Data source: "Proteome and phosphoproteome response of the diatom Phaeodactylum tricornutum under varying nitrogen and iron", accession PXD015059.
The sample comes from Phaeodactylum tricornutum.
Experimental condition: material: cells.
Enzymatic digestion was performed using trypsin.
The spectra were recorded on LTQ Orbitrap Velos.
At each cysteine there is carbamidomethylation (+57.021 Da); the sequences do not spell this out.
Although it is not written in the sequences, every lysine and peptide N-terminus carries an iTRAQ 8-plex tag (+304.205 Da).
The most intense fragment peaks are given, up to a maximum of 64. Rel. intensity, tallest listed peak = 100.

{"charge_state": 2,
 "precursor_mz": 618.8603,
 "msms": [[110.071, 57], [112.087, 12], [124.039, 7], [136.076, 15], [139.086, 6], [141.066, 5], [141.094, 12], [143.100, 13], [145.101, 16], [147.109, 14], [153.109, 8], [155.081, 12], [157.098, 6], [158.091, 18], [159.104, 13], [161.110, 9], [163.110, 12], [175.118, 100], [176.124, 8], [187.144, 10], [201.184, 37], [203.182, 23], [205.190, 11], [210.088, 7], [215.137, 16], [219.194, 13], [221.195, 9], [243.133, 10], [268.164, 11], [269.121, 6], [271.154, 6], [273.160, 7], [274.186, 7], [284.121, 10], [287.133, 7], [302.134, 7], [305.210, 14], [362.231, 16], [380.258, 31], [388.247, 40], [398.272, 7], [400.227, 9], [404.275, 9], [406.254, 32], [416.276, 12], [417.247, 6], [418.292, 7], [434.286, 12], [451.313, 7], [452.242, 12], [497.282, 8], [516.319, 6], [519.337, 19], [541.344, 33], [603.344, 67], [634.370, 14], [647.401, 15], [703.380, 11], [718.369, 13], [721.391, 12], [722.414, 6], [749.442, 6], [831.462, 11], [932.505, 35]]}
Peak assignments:
  175.118 y1
  417.247 y3
  516.319 y4
  603.344 y5
  718.369 y6
  831.462 y7
  406.254 b1
  519.337 b2
  634.370 b3
  721.391 b4
  158.091 y1-NH3
  287.133 y2-NH3
  400.227 y3-NH3
  703.380 b4-H2O
  284.121 internal DSV-H2O
  302.134 internal DSV
  112.087 immonium R-NH3
  305.210 whole tag
Ranking: {"TIDSVLER": "99%"}
Molecular formula: C46[13C]7H93N14[15N]O18 | Calculated mass: 1235.7028 Da | Backbone bonds with an ion: 6 of 7 | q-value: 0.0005 | Precursor neutral mass: 1235.706 Da